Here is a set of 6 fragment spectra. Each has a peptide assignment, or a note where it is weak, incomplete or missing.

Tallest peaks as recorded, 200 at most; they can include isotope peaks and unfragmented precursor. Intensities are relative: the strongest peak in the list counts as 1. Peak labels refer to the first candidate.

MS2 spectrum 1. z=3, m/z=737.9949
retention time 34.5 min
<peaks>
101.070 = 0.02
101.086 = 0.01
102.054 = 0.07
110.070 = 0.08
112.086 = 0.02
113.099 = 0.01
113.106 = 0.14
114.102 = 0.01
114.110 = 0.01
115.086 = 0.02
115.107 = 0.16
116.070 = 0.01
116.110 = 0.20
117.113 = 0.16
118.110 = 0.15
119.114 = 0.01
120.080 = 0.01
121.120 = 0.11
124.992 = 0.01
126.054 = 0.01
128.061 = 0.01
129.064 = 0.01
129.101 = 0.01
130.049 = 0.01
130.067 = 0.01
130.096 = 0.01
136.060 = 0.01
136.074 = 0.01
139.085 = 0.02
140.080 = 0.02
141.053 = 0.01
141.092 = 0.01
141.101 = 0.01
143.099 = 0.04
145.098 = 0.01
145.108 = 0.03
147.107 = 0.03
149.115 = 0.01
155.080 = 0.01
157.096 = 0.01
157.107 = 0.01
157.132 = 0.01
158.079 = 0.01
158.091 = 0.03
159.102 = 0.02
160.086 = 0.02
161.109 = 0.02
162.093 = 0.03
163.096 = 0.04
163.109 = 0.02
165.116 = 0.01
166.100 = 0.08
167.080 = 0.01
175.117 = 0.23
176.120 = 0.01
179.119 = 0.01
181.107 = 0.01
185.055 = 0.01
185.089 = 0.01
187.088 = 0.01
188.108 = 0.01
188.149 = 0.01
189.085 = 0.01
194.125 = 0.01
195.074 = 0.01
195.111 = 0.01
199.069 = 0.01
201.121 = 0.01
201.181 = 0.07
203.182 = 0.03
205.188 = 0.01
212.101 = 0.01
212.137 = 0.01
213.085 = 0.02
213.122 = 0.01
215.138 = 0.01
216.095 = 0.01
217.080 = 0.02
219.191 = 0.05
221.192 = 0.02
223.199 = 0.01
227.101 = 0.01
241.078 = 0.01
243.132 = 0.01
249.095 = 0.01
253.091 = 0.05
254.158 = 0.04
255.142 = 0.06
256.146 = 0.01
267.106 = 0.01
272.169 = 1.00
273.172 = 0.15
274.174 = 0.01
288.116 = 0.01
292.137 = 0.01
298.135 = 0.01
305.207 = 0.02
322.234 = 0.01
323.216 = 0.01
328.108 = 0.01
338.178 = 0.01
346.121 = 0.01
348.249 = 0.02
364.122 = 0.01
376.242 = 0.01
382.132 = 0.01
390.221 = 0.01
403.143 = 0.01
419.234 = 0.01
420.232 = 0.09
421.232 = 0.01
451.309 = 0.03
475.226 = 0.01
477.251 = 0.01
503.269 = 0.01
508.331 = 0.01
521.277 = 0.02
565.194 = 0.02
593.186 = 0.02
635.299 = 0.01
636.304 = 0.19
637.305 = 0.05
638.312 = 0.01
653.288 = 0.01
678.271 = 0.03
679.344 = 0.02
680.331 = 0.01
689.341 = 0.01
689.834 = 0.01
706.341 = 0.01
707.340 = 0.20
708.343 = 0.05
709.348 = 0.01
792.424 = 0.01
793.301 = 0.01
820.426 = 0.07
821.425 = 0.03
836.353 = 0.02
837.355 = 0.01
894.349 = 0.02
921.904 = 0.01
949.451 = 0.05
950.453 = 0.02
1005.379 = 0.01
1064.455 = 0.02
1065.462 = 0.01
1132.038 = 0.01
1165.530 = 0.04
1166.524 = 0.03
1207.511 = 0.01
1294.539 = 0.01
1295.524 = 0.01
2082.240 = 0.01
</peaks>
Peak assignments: 175.117 (y(1)+ +R), 272.169 (y(2)+ +P), 653.288 (y(5)+ +EHD), 420.232 (b(1)+ +[iTRAQ8plex]-D), 521.277 (b(2)+ +T), 636.304 (b(3)+ +D), 707.340 (b(4)+ +A), 820.426 (b(5)+ +I), 1165.530 (b(8)+ +ETD), 157.107 (y(1)-H2O+), 158.091 (y(1)-NH3+), 254.158 (y(2)-H2O+), 255.142 (y(2)-NH3+), 836.353 (y(7)-H3PO4+), 949.451 (y(8)-H3PO4+), 475.226 (y(8)-H3PO4++), 1064.455 (y(9)-H3PO4+), 1294.539 (y(11)-H3PO4+), 503.269 (b(2)-H2O+), 689.341 (b(4)-H2O+), 921.904 (b(14)-H3PO4++), 679.344 (a(4)+), 792.424 (a(5)+), 185.089 (internal-DP-CO), 189.085 (internal-TD-CO), 199.069 (internal-TD-H2O), 213.085 (internal-DP), 215.138 (internal-IE-CO), 217.080 (internal-TD), 243.132 (internal-IE), 249.095 (internal-EH-H2O), 253.091 (internal-HD), 267.106 (internal-EH), 288.116 (internal-TDA), 328.108 (internal-ETD-H2O), 346.121 (internal-ETD), 364.122 (internal-EHD-H2O), 382.132 (internal-EHD), 102.054 (imm E), 110.070 (imm H), 112.086 (imm R-NH3), 305.207 (tag ion), 113.106 (reporter ion), 114.102 (reporter ion), 114.110 (reporter ion), 115.107 (reporter ion), 116.110 (reporter ion), 117.113 (reporter ion), 118.110 (reporter ion), 119.114 (reporter ion), 121.120 (reporter ion), 176.120 (y(1)+ iso1), 256.146 (y(2)-NH3+ iso1), 273.172 (y(2)+ iso1), 274.174 (y(2)+ iso2), 421.232 (b(1)+ iso1), 637.305 (b(3)+ iso1), 638.312 (b(3)+ iso2), 708.343 (b(4)+ iso1), 709.348 (b(4)+ iso2), 821.425 (b(5)+ iso1), 837.355 (y(7)-H3PO4+ iso1), 950.453 (y(8)-H3PO4+ iso1), 1065.462 (y(9)-H3PO4+ iso1), 1166.524 (b(8)+ iso1)
Best match: [iTRAQ8plex]-DTDAIETDIS[Phospho]NEHDPR
Assignment confidence: 98%
Chemical formula: C80[13C]7H139N25[15N]O39P; Share of listed intensity explained: 76%; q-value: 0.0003; Protein: IP12247p (CT41369, Q9VX70); Protein positions: 54-69

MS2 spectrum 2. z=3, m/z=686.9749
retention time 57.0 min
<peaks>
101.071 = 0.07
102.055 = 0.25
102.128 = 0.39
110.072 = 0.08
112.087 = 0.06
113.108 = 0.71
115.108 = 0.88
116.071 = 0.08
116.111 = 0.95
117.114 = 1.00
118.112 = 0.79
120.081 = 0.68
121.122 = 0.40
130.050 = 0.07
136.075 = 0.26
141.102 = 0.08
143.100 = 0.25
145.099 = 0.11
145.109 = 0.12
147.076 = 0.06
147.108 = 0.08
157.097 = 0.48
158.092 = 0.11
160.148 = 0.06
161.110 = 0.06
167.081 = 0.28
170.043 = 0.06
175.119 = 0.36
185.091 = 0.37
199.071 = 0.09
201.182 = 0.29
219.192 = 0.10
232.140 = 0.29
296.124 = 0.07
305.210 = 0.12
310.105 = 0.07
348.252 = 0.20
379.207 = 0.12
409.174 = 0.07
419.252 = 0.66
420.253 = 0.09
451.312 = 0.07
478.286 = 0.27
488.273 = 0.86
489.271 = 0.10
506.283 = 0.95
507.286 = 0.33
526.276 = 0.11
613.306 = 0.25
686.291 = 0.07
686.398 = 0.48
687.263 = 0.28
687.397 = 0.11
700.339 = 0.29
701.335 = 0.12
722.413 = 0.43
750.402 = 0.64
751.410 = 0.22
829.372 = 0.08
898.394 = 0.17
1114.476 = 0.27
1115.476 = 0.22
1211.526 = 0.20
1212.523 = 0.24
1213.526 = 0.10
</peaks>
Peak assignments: 175.119 (y(1)+ +R), 232.140 (y(2)+ +G), 379.207 (y(3)+ +F), 526.276 (y(4)+ +F), 613.306 (y(5)+ +S), 700.339 (y(6)+ +S), 829.372 (y(7)+ +E), 419.252 (b(1)+ +[iTRAQ8plex]-N), 506.283 (b(2)+ +S), 750.402 (b(4)+ +PF), 158.092 (y(1)-NH3+), 898.394 (y(8)-H3PO4+), 1114.476 (y(10)-H3PO4+), 1211.526 (y(11)-H3PO4+), 488.273 (b(2)-H2O+), 1212.523 (b(8)-H2O+), 478.286 (a(2)+), 722.413 (a(4)+), 157.097 (internal-SP-CO), 167.081 (internal-SP-H2O), 185.091 (internal-SP), 102.055 (imm E), 112.087 (imm R-NH3), 305.210 (tag ion), 113.108 (reporter ion), 115.108 (reporter ion), 116.111 (reporter ion), 117.114 (reporter ion), 118.112 (reporter ion), 121.122 (reporter ion), 420.253 (b(1)+ iso1), 507.286 (b(2)+ iso1), 751.410 (b(4)+ iso1), 1115.476 (y(10)-H3PO4+ iso1), 1213.526 (b(8)-H2O+ iso1)
Best match: [iTRAQ8plex]-NSPFPSES[Phospho]ESSFFGR
Assignment confidence: 95%
Chemical formula: C81[13C]7H128N22[15N]O32P; Share of listed intensity explained: 74%; Protein: IP09423p (Dmel\CG11726, Q9VTH9); Protein positions: 207-221

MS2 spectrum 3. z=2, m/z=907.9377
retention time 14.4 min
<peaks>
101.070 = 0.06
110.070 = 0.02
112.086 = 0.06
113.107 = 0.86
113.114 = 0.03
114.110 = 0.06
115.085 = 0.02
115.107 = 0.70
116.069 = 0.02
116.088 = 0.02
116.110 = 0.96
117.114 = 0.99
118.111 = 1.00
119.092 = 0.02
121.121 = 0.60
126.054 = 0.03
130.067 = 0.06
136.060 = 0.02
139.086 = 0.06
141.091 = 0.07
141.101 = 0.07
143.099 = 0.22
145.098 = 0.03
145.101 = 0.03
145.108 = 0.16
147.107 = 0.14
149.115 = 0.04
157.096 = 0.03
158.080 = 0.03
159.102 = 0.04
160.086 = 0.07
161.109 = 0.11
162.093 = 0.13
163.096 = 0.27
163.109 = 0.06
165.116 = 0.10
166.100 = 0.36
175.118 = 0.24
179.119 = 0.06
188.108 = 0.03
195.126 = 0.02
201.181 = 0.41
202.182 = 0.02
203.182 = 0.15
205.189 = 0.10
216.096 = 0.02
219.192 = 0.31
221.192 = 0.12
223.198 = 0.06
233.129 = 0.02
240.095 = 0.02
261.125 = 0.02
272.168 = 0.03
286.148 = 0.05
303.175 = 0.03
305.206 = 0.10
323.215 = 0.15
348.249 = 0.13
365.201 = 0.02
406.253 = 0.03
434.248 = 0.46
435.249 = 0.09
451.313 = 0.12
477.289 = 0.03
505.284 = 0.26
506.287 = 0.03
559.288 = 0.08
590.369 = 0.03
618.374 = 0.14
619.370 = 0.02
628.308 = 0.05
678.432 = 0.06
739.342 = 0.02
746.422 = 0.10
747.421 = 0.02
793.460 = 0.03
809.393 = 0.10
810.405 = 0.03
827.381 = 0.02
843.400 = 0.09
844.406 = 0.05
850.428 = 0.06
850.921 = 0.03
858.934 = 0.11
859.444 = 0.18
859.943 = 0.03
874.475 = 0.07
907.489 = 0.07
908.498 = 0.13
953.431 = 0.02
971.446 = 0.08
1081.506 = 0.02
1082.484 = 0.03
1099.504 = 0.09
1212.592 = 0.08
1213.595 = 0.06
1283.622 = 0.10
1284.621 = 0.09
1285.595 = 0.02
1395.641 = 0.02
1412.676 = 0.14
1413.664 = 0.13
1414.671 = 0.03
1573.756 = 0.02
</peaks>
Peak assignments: 175.118 (y(1)+ +R), 303.175 (y(2)+ +Q), 559.288 (y(4)+ +QQ), 434.248 (b(1)+ +[iTRAQ8plex]-E), 505.284 (b(2)+ +A), 618.374 (b(3)+ +L), 746.422 (b(4)+ +Q), 874.475 (b(5)+ +Q), 286.148 (y(2)-NH3+), 628.308 (y(5)-H3PO4+), 843.400 (y(7)-H3PO4+), 971.446 (y(8)-H3PO4+), 1099.504 (y(9)-H3PO4+), 1212.592 (y(10)-H3PO4+), 1283.622 (y(11)-H3PO4+), 406.253 (a(1)+), 477.289 (a(2)+), 590.369 (a(3)+), 858.934 (precursor-H3PO4++), 101.070 (imm Q), 112.086 (imm R-NH3), 305.206 (tag ion), 113.107 (reporter ion), 113.114 (reporter ion), 114.110 (reporter ion), 115.107 (reporter ion), 116.110 (reporter ion), 117.114 (reporter ion), 118.111 (reporter ion), 121.121 (reporter ion), 435.249 (b(1)+ iso1), 506.287 (b(2)+ iso1), 747.421 (b(4)+ iso1), 844.406 (y(7)-H3PO4+ iso1), 1213.595 (y(10)-H3PO4+ iso1), 1284.621 (y(11)-H3PO4+ iso1)
Best match: [iTRAQ8plex]-EALQQSQS[Phospho]QQQR
Assignment confidence: 95%
Runners-up: [iTRAQ8plex]-EALQQS[Phospho]QSQQQR - 5%
The fragments leave the site open.
Chemical formula: C63[13C]7H120N24[15N]O29P; Share of listed intensity explained: 60%

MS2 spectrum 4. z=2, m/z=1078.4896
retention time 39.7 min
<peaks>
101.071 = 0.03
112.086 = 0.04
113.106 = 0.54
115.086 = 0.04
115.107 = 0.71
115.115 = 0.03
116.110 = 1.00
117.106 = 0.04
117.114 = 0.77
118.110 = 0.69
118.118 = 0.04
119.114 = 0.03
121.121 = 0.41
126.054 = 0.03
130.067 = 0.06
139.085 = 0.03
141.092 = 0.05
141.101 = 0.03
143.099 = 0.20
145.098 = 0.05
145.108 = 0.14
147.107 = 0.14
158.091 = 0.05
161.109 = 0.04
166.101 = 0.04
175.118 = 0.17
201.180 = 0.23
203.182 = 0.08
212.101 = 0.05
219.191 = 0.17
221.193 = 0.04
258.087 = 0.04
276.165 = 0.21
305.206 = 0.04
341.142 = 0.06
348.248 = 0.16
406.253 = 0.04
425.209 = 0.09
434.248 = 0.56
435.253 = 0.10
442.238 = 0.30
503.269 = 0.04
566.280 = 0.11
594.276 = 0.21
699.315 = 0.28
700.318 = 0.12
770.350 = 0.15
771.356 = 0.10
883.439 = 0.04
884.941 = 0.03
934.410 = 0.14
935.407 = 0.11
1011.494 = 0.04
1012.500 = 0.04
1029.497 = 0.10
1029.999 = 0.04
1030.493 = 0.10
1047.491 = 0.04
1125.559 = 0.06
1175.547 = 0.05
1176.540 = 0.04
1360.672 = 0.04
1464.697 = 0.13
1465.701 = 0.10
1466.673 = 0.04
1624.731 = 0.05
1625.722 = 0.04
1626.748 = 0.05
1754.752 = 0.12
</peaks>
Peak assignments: 175.118 (y(1)+ +R), 276.165 (y(2)+ +T), 434.248 (b(1)+ +[iTRAQ8plex]-E), 594.276 (b(2)+ +C[Carbamidomethyl]), 934.410 (b(5)+ +PNE), 1047.491 (b(6)+ +I), 1175.547 (b(7)+ +Q), 158.091 (y(1)-NH3+), 442.238 (y(4)-H3PO4+), 699.315 (y(6)-H3PO4+), 770.350 (y(7)-H3PO4+), 883.439 (y(8)-H3PO4+), 1011.494 (y(9)-H3PO4+), 1464.697 (y(13)-H3PO4+), 1624.731 (y(14)-H3PO4+), 406.253 (a(1)+), 566.280 (a(2)+), 1029.497 (precursor-H3PO4++), 212.101 (internal-PN), 258.087 (internal-C[Carbamidomethyl]P), 341.142 (internal-PNE), 101.071 (imm Q), 112.086 (imm R-NH3), 305.206 (tag ion), 113.106 (reporter ion), 115.107 (reporter ion), 115.115 (reporter ion), 116.110 (reporter ion), 117.106 (reporter ion), 117.114 (reporter ion), 118.110 (reporter ion), 118.118 (reporter ion), 119.114 (reporter ion), 121.121 (reporter ion), 435.253 (b(1)+ iso1), 700.318 (y(6)-H3PO4+ iso1), 771.356 (y(7)-H3PO4+ iso1), 935.407 (b(5)+ iso1), 1012.500 (y(9)-H3PO4+ iso1), 1029.999 (precursor-H3PO4++ iso1), 1030.493 (precursor-H3PO4++ iso2), 1176.540 (b(7)+ iso1), 1465.701 (y(13)-H3PO4+ iso1), 1625.722 (y(14)-H3PO4+ iso1)
Best match: [iTRAQ8plex]-EC[Carbamidomethyl]PNEIQIAPC[Carbamidomethyl]PS[Phospho]TR
Assignment confidence: 90%
Runners-up: [iTRAQ8plex]-EC[Carbamidomethyl]PNEIQIAPC[Carbamidomethyl]PST[Phospho]R - 5%
The fragments leave the site open.
Chemical formula: C79[13C]7H143N25[15N]O32PS2; Share of listed intensity explained: 80%; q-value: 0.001

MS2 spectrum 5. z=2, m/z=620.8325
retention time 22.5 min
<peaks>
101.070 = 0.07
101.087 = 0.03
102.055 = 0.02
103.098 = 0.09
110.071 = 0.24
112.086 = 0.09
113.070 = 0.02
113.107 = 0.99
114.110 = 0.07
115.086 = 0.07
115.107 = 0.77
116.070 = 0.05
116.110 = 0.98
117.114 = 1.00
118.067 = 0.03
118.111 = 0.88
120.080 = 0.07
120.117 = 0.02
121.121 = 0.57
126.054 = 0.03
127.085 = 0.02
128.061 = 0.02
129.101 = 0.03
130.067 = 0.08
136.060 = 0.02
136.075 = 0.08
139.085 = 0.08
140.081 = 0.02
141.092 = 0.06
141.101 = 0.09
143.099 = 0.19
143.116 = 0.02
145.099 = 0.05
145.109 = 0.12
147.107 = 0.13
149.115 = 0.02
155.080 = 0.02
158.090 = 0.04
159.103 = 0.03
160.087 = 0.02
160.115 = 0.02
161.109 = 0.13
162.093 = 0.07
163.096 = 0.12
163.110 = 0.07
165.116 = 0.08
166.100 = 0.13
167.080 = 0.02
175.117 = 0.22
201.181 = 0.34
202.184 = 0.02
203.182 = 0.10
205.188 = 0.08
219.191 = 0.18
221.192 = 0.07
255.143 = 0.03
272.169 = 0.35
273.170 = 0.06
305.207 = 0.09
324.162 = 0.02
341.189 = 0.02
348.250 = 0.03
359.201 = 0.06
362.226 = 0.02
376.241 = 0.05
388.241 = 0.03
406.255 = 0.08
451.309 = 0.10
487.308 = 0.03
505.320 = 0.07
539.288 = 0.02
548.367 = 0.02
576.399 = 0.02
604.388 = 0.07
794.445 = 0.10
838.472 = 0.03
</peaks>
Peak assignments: 175.117 (y(1)+ +R), 272.169 (y(2)+ +P), 406.255 (b(1)+ +[iTRAQ8plex]-T), 505.320 (b(2)+ +V), 604.388 (b(3)+ +V), 158.090 (y(1)-NH3+), 255.143 (y(2)-NH3+), 341.189 (y(3)-H3PO4+), 539.288 (y(5)-H3PO4+), 487.308 (b(2)-H2O+), 576.399 (a(3)+), 112.086 (imm R-NH3), 305.207 (tag ion), 113.107 (reporter ion), 114.110 (reporter ion), 115.107 (reporter ion), 116.110 (reporter ion), 117.114 (reporter ion), 118.111 (reporter ion), 120.117 (reporter ion), 121.121 (reporter ion), 273.170 (y(2)+ iso1)
Best match: [iTRAQ8plex]-TVVPTS[Phospho]PR
Assignment confidence: 80%
Runners-up: [iTRAQ8plex]-TVVPT[Phospho]SPR - 20%
The fragments leave the site open.
Protein: GEO09379p1 (Dmel\CG32388, Q8T0J9); Protein positions: 54-61

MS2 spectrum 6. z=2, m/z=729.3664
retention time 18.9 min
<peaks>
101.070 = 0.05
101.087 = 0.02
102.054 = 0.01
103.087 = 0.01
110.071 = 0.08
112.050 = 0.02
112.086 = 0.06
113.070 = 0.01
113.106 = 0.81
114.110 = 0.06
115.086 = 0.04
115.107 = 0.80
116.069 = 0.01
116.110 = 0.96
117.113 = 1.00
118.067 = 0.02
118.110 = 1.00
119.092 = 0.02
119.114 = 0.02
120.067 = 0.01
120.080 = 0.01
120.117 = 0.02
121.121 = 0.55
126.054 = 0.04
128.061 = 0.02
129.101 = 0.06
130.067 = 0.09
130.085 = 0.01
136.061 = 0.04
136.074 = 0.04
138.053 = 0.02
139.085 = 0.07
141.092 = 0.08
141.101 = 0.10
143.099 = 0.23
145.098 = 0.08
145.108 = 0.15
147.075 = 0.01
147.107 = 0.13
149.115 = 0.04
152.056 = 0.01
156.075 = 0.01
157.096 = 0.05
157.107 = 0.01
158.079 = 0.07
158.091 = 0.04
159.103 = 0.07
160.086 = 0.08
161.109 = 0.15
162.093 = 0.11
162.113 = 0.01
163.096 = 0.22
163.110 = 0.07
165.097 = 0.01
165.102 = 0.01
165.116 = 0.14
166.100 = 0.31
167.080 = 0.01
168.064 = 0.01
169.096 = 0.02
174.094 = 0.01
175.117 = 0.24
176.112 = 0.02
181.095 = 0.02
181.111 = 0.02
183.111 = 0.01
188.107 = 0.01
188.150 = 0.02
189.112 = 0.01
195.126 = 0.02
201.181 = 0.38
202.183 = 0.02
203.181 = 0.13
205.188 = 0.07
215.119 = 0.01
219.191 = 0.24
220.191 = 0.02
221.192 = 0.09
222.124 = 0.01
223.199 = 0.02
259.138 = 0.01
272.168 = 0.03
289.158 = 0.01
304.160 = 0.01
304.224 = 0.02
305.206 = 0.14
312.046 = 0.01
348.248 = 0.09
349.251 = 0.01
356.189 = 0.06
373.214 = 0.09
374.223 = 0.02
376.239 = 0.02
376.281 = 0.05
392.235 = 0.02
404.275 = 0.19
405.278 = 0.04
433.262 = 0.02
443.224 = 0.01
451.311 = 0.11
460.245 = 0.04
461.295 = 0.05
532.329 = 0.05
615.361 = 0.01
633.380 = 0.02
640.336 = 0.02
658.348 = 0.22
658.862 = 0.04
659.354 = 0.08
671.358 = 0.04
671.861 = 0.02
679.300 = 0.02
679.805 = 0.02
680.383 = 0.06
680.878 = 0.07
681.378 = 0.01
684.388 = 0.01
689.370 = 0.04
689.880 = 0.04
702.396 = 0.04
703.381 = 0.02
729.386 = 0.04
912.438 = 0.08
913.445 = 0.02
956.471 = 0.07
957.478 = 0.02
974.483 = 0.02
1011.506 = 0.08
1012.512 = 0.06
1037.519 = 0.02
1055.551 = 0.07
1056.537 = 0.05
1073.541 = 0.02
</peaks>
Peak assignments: 175.117 (y(1)+ +R), 373.214 (y(3)+ +PT), 460.245 (y(4)+ +S), 658.348 (y(6)+ +PT), 404.275 (b(1)+ +[iTRAQ8plex]-V), 461.295 (b(2)+ +G), 532.329 (b(3)+ +A), 633.380 (b(4)+ +T), 157.107 (y(1)-H2O+), 158.091 (y(1)-NH3+), 259.138 (y(2)-NH3+), 356.189 (y(3)-NH3+), 443.224 (y(4)-NH3+), 640.336 (y(6)-H2O+), 956.471 (y(10)-H3PO4+), 615.361 (b(4)-H2O+), 702.396 (b(5)-H3PO4+), 376.281 (a(1)+), 112.086 (imm R-NH3), 305.206 (tag ion), 113.106 (reporter ion), 114.110 (reporter ion), 115.107 (reporter ion), 116.110 (reporter ion), 117.113 (reporter ion), 118.110 (reporter ion), 119.114 (reporter ion), 120.117 (reporter ion), 121.121 (reporter ion), 405.278 (b(1)+ iso1), 659.354 (y(6)+ iso1), 957.478 (y(10)-H3PO4+ iso1)
Best match: [iTRAQ8plex]-VGATS[Phospho]PTSPTR
Assignment confidence: 98%
Chemical formula: C51[13C]7H101N17[15N]O23P; Share of listed intensity explained: 56%; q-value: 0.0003; Protein: Lamin-C (LamC, Q03427); Protein positions: 30-40

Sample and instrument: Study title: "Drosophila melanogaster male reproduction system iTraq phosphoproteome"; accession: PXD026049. Sample species: Drosophila melanogaster. The study asks how Wolbachia (wMel) infection changes the phosphoproteome of the male reproductive system of Drosophila melanogaster, in relation to spermatogenesis. Male reproductive systems from Wolbachia-infected flies and uninfected (Wolbachia-free) flies were compared in three biological replicates each using iTRAQ labelling and phosphopeptide enrichment. Male reproductive systems (testis, accessory gland, ejaculatory duct and bulb) dissected; proteins extracted, digested, iTRAQ-labelled, phosphopeptides enriched with TiO2; LC-MS/MS on Q Exactive HF. The sample: material: male reproductive system (testis, accessory gland, ejaculatory duct, ejaculatory bulb); extract: TiO2 phosphopeptide enrichment; mixed conditions: Wolbachia wMel-infected and uninfected males, 3 replicates each. The proteins were cleaved with trypsin. The instrument was Q Exactive HF, and the fragmentation method was HCD.